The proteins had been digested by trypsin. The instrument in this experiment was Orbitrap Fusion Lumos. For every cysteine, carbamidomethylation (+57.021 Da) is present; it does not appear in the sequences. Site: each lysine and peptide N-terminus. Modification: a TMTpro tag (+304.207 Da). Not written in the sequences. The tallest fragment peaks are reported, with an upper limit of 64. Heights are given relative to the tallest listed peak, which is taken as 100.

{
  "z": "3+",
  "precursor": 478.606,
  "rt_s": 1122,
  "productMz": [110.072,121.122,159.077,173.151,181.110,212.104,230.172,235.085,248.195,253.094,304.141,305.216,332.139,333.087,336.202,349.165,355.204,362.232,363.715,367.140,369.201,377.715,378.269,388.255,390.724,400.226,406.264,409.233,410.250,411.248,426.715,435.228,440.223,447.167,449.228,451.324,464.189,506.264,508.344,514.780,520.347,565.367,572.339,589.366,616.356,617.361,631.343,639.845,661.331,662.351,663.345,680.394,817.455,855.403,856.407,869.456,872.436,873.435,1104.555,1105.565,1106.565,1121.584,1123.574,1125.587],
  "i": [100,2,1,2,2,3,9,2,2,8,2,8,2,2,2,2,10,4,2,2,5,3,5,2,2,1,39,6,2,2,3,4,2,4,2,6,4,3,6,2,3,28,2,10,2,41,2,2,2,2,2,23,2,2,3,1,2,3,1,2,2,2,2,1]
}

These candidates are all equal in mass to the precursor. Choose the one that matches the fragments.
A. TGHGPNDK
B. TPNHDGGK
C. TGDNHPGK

Option B: TPNHDGGK.

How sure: 99%
Annotation: 110.072 [imm. H], 617.361 [b3], 406.264 [b1], 565.367 [y3], 680.394 [y4], 589.366 [a3], 305.216 [cleaved tag], 253.094 [internal HD], 409.233 [y5++], 508.344 [y2], 451.324 [y1], 378.269 [a1], 369.201 [b4-NH3++], 435.228 [b5++], 464.189 [internal PNHD], 426.715 [b5-NH3++], 212.104 [internal PN], 377.715 [b4++], 506.264 [y7-NH3++], 817.455 [y5], 514.780 [y7++], 349.165 [internal PNH], 367.140 [internal NHD], 400.226 [y5-H2O++], 869.456 [b5]